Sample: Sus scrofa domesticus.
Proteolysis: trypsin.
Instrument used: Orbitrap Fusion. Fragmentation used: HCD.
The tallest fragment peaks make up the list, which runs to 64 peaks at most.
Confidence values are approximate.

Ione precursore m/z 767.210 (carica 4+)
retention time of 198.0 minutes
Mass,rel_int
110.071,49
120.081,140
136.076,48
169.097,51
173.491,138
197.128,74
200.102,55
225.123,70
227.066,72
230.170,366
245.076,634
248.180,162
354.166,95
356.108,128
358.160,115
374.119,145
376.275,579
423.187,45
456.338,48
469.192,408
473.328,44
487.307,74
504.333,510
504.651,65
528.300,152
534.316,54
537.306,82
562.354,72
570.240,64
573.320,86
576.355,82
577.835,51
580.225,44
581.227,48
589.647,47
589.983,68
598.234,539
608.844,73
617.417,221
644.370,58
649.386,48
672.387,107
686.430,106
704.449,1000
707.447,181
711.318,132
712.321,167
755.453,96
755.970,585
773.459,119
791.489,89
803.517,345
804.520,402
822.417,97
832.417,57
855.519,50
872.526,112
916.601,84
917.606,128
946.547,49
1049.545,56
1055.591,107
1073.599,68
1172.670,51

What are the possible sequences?
* [TMT6plex]-LLTESVNSVIAQAPPAAQEALK[TMT6plex]K[TMT6plex] [confident, 99%]

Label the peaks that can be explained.
230.170: tag ion, 376.275: y1, 456.338: b2, 686.430: b4, 707.447: y9++, 755.453: b5-H2O, 755.970: y10++, 773.459: b5, 791.489: y11++, 855.519: y12++, 872.526: b6, 1055.591: b8-H2O, 1073.599: b8, 1172.670: b9